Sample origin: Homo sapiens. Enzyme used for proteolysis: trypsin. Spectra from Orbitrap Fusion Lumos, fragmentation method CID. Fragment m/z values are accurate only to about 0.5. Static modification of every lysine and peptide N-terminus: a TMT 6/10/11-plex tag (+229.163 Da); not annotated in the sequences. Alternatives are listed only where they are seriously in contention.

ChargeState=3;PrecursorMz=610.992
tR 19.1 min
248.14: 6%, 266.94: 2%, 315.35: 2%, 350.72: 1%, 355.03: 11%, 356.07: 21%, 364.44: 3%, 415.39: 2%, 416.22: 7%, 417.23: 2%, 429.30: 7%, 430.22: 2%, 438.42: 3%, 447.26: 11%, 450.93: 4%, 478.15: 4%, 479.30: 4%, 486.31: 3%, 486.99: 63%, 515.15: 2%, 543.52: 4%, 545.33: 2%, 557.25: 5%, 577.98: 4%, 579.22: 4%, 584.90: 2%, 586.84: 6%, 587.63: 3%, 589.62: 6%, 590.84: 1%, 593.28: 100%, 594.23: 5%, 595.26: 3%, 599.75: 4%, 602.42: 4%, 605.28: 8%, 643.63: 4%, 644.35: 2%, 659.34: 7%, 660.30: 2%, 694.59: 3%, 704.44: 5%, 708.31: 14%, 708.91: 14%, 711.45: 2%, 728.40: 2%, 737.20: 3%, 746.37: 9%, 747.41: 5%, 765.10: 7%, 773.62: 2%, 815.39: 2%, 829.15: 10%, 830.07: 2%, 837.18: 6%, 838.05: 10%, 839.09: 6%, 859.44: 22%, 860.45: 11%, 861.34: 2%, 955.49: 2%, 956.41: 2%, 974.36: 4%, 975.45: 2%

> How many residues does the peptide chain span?
Length: 14 residues.

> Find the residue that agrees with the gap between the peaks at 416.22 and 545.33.
Peak-to-peak difference 129.11; matches glutamate (E), residue mass 129.04.

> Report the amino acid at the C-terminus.
Arginine, symbol R.

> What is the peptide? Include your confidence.
ERNVEDLSGGELQR
Conf.: 0.99

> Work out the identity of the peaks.
416.22 y3, 545.33 y4, 659.34 y6, 746.37 y7, 859.44 y8, 974.36 y9, 515.15 b2, 486.99 b6^2, 586.84 b8^2, 708.31 b11^2, 765.10 b12^2, 829.15 b13^2, 955.49 b6-NH3, 593.28 y11-NH3^2 or y11-H2O^2, 605.28 parent-H2O^3, 417.23 y3 iso1, 660.30 y6 iso1, 747.41 y7 iso1, 860.45 y8 iso1, 956.41 b6-NH3 iso1, 975.45 y9 iso1

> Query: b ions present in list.
b2, b6, b8, b11, b12 and b13.

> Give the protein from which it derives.
ATP-binding cassette sub-family E member 1 (ABCE1, P61221), residues 211 to 224.